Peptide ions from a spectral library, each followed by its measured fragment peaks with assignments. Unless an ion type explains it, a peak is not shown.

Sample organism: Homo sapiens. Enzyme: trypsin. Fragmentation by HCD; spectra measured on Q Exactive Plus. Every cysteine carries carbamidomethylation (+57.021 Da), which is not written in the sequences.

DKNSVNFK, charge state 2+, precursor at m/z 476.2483
mz:72.0812 ab:64 imm V
mz:84.0810 ab:337 imm K-NH3
mz:87.0555 ab:40 imm N
mz:88.0395 ab:69 a1
mz:101.1074 ab:23 imm K
mz:120.0806 ab:144 imm F
mz:129.1020 ab:999 y1-H2O
mz:130.0862 ab:90 y1-NH3
mz:147.1124 ab:207 y1
mz:202.0823 ab:30 NS internal
mz:226.1180 ab:319 b2-H2O
mz:227.1021 ab:42 b2-NH3
mz:243.1449 ab:14 KN internal
mz:244.1284 ab:168 b2
mz:276.1698 ab:16 y2-H2O
mz:283.1391 ab:19 NSV-H2O internal
mz:294.1803 ab:141 y2
mz:301.1501 ab:59 NSV internal
mz:340.1599 ab:35 b3-H2O
mz:341.1433 ab:42 b3-NH3
mz:358.1707 ab:72 b3
mz:391.1970 ab:45 y3-NH3
mz:408.2233 ab:154 y3
mz:410.2204 ab:77 y7-NH3^2
mz:415.1908 ab:32 NSVN internal
mz:418.7342 ab:192 y7^2
mz:445.2065 ab:19 b4
mz:448.2176 ab:12 SVNF internal
mz:467.2417 ab:66 p-H2O^2
mz:467.7361 ab:157 p-NH3^2
mz:507.2921 ab:63 y4
mz:527.2458 ab:13 b5-NH3
mz:594.3230 ab:221 y5
mz:641.2875 ab:15 b6-NH3
mz:658.3138 ab:20 b6
mz:690.3514 ab:22 y6-H2O
mz:691.3408 ab:73 y6-NH3
mz:708.3661 ab:505 y6
Confidence in the match: confident

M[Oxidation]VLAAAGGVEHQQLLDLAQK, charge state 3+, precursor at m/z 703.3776
mz:147.1127 ab:92 y1
mz:157.1335 ab:30 LA-CO internal
mz:183.1127 ab:72 b2-CH4SO
mz:185.1283 ab:62 LA internal
mz:200.1026 ab:28 AQ internal
mz:219.1159 ab:999 a2
mz:247.1107 ab:495 b2
mz:256.1649 ab:48 LAA internal
mz:257.1606 ab:105 y2-H2O
mz:258.1443 ab:132 y2-NH3
mz:275.1712 ab:114 y2
mz:296.1965 ab:133 b3-CH4SO
mz:342.1845 ab:31 b3-H2O
mz:346.2078 ab:151 y3
mz:360.1944 ab:485 b3
mz:367.2348 ab:43 b4-CH4SO
mz:431.2313 ab:79 b4
mz:438.2708 ab:29 b5-CH4SO
mz:459.2921 ab:212 y4
mz:502.2670 ab:32 b5
mz:574.3201 ab:109 y5
mz:597.3364 ab:71 y10^2
mz:682.0409 ab:47 p-CH4SO^3
mz:687.4043 ab:62 y6
mz:711.3909 ab:37 y12^2
mz:739.9022 ab:50 y13^2
mz:768.4117 ab:183 y14^2
mz:795.4196 ab:38 y15-NH3^2
mz:800.4895 ab:49 y7
mz:803.9308 ab:196 y15^2
mz:839.4484 ab:270 y16^2
mz:866.4550 ab:32 y17-NH3^2
mz:874.9677 ab:370 y17^2
mz:923.0021 ab:29 y18-NH3^2
mz:928.5510 ab:60 y8
mz:931.5112 ab:299 y18^2
mz:1039.5834 ab:35 y9-NH3
mz:1056.6041 ab:56 y9
mz:1193.6626 ab:74 y10
mz:1322.7153 ab:59 y11
Confidence in the match: confident